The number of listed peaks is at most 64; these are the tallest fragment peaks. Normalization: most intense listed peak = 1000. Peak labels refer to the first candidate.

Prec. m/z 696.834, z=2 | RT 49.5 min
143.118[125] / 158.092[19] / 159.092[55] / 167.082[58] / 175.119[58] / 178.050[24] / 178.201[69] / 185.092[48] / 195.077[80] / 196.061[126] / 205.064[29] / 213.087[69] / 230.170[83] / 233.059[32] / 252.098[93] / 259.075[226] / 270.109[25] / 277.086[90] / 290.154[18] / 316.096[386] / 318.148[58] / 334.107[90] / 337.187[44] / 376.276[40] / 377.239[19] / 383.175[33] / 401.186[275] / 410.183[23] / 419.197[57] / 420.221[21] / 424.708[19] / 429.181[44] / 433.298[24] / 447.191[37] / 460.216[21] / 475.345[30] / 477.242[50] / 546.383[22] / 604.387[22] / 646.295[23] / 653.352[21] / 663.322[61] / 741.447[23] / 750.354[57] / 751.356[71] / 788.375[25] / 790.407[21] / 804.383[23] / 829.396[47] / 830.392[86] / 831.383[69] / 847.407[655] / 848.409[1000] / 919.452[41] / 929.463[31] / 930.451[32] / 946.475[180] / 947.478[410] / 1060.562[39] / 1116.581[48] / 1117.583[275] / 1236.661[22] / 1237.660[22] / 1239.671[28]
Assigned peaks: 847.407 = y8; 316.096 = b3-H2O; 259.075 = b2-H2O; 946.475 = y9; 277.086 = b2; 334.107 = b3; 213.087 = b2-CH4SO; 663.322 = y6; 175.119 = y1; 318.148 = internal M[Oxidation]GI; 419.197 = a4; 750.354 = y7; 159.092 = imm(W); 477.242 = y5; 1116.581 = y11; 829.396 = y8-H2O; 429.181 = b4-H2O; 447.191 = b4; 270.109 = b3-CH4SO; 646.295 = y6-NH3; 420.221 = y4; 460.216 = y5-NH3; 158.092 = y1-NH3
First choice: EM[Oxidation]GIVPSWGGTSR
P(correct): 0.99
Modified residues: oxidation on M2
Chemical formula: C59H93N17O20S
Cleavages seen: 9 of 12
Protein's organism: Mus musculus
Measured neutral mass: 1391.653 Da
Residues the ladder does not order: E1-M2, G10-S12

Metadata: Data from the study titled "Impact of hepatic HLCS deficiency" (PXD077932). The sample under study is from Mus musculus. Study of how liver-specific loss of the biotin ligase Hlcs, which removes all biotin-dependent carboxylation, changes the liver proteome. Livers of 24 h fasted Hlcs floxed mice injected with eGFP (control) or iCre virus were pooled in one TMT 10-plex set and fractionated into 24 fractions. Experimental condition: run type: fraction series; material: liver; genotype: Hlcs floxed; time: 24 h fasted; tmt mix: eGFP-injected control and iCre-injected Hlcs liver knockout; fraction: 6. Proteins were proteolysed with trypsin. Instrument used: Orbitrap Fusion Lumos. Fragmentation used: HCD.